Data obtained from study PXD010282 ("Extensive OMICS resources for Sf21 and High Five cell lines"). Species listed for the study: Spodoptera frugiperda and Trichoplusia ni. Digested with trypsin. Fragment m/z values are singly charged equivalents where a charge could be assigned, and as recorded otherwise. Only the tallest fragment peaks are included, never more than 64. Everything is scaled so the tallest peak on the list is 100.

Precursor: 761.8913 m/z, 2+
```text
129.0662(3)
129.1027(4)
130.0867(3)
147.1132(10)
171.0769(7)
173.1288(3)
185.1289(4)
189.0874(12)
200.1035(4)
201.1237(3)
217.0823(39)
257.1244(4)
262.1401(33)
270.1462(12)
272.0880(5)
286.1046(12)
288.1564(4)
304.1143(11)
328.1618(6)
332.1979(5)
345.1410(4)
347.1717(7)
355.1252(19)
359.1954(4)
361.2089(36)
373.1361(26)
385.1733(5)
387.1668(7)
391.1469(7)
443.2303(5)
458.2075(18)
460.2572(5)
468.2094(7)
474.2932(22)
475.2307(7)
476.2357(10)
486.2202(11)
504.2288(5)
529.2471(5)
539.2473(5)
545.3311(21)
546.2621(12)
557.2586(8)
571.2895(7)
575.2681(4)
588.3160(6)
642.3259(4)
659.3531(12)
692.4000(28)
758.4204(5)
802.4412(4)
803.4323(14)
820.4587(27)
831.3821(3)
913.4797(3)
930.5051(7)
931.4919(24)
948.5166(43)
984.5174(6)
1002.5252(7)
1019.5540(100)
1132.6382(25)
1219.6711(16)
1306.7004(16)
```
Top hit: TDSSLAQQFAIVDK
ID confidence: 99%
Other candidates: none
Formula: C66H107N17O24; Theoretical neutral mass: 1521.7675 Da; Explained intensity: 82%; Bonds covered: 12 of 13; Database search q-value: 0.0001; Protein match: Protein 4.1 homolog isoform X1 (LOC113494423, A0A7E5VJS5); Location: 1311-1324; Protein's organism: Trichoplusia ni; Order not shown by the fragments: T1-D2
Annotation:
m/z 129.1027: y1-18
m/z 130.0867: y1-17
m/z 147.1132: y1
m/z 173.1288: internal SL-28
m/z 185.1289: internal LA
m/z 189.0874: a2
m/z 200.1035: internal AQ
m/z 201.1237: internal SL
m/z 217.0823: b2
m/z 257.1244: internal QQ
m/z 262.1401: y2
m/z 270.1462: internal SSL-18
m/z 286.1046: b3-18
m/z 288.1564: internal SSL
m/z 304.1143: b3
m/z 328.1618: internal AQQ
m/z 332.1979: internal FAI
m/z 347.1717: internal QFA
m/z 359.1954: internal SSLA
m/z 361.2089: y3
m/z 373.1361: b4-18
m/z 391.1469: b4
m/z 460.2572: internal QFAI
m/z 474.2932: y4
m/z 475.2307: internal AQQF
m/z 476.2357: a5
m/z 486.2202: b5-18
m/z 504.2288: b5
m/z 545.3311: y5
m/z 557.2586: b6-18
m/z 575.2681: b6
m/z 692.4000: y6
m/z 802.4412: y7-18
m/z 803.4323: y7-17
m/z 820.4587: y7
m/z 831.3821: b8
m/z 930.5051: y8-18
m/z 931.4919: y8-17
m/z 948.5166: y8
m/z 1002.5252: y9-17
m/z 1019.5540: y9
m/z 1132.6382: y10
m/z 1219.6711: y11
m/z 1306.7004: y12